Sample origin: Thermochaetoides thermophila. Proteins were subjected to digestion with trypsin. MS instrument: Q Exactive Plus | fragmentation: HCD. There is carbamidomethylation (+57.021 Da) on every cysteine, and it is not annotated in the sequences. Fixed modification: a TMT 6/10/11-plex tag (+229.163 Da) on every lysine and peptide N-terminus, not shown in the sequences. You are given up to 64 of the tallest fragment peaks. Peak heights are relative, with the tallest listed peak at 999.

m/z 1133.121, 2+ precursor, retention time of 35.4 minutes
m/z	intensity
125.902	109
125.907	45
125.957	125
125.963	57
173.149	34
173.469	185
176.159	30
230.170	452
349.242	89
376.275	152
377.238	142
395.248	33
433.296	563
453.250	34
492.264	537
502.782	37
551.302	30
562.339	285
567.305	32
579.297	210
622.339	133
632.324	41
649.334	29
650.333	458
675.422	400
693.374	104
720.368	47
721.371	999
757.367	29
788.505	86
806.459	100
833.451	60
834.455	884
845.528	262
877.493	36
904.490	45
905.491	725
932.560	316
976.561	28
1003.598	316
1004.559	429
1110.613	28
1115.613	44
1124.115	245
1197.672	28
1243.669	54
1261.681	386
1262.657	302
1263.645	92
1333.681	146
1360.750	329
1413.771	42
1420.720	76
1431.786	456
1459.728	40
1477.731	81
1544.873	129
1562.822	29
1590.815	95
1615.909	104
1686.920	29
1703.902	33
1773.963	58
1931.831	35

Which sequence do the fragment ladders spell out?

The precursor has m/z 1133.121 and charge 2+, which gives a neutral mass of 2264.227 Da.

Beginning at water plus a proton (19.018), read the y ions from the C-terminus:
y1 376.275: +357.257 = K(+229.16)
y2 433.296: +57.021 = G
y3 562.339: +129.043 = E
y4 675.422: +113.083 = L/I
y5 788.505: +113.083 = L/I
y6 845.528: +57.023 = G
y7 932.560: +87.032 = S
y8 1003.598: +71.038 = A
y10 1261.681: +258.083 = possibly E + E
y11 1360.750: +99.069 = V
y12 1431.786: +71.036 = A
y13 1544.873: +113.087 = L/I
y14 1615.909: +71.036 = A
y16 1773.963: +158.054 = maybe A + S, or G + T; order not shown
MH+ - last y ion: 491.27 = maybe D + F, after taking off the terminal +229.16; order not shown

From a start of one proton (1.007), the b ions read from the N-terminal end:
b1 377.238: +376.231 = F with the terminal +229.16
b2 492.264: +115.026 = D
b3 579.297: +87.033 = S
b4 650.333: +71.036 = A
b5 721.371: +71.038 = A
b6 834.455: +113.084 = L/I
b7 905.491: +71.036 = A
b8 1004.559: +99.068 = V
b? 1333.681: +329.122 = residues left unassigned
b? 1420.720: +87.039 = S
b? 1477.731: +57.011 = G
b? 1590.815: +113.084 = L/I
b? 1703.902: +113.087 = L/I
Gap from the last b ion to MH+ - H2O: 543.32 = maybe K(+229.16) + W; order not shown

Reading, N- to C-terminus: FDSAALAV{258.083}ASGLLEGK (unresolved stretches are given as masses). L is written for L/I.

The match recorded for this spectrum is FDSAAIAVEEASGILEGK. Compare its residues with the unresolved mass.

EE weighs 258.085, for the gap of 258.083.
Peptide mass: 2264.231 Da (calculated).

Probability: 99%
Explained peaks:
ion	m/z
y1	376.275
y2	433.296
y3	562.339
y4	675.422
y5	788.505
y6	845.528
y7	932.560
y8	1003.598
y10	1261.681
y11	1360.750
y12	1431.786
y13	1544.873
y14	1615.909
y16	1773.963
b1	377.238
b2	492.264
b3	579.297
b4	650.333
b5	721.371
b6	834.455
b7	905.491
b8	1004.559
b11	1333.681
b12	1420.720
b13	1477.731
b14	1590.815
b15	1703.902
y10-H2O	1243.669
y10-H2O^2+	622.339
y12-H2O	1413.771
b4-H2O	632.324
b13-H2O	1459.728
a1	349.242
a3	551.302
a5	693.374
a6	806.459
a7	877.493
a8	976.561
a14	1562.822
parent-H2O^2+	1124.115
whole tag	230.170